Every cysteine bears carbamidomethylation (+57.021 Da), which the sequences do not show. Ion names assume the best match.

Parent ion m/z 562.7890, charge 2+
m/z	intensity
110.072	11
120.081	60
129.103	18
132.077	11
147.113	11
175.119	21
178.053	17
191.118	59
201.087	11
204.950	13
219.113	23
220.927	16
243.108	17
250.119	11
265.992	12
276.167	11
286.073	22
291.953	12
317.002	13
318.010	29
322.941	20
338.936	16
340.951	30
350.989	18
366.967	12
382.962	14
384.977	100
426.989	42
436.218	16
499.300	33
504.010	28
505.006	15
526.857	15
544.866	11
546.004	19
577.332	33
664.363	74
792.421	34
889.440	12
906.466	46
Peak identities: y1 +R = 175.12; y2 +T = 276.17; y5 +STL = 577.33; y6 +S = 664.36; y7 +Q = 792.42; y8 +N = 906.47; b2 +AF = 219.11; y8-NH3 = 889.44; a2 = 191.12; imm F = 120.08
Plausible peptides:
1. AFNQSSTLTR | very high
Precursor mass error: +1.1 ppm; Cleavages seen: 6 of 9; Order taken from the database: A1-F2, S6-L8

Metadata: Sampled organism(s): Homo sapiens. Recorded for this sample: strain: NB4; material: cells; extract: neutravidin pulldown of biotinylated proteins; method: BioID, label-free DDA, Q Exactive HF-X. Enzymatic digestion was performed using trypsin. Method used for fragmentation: HCD.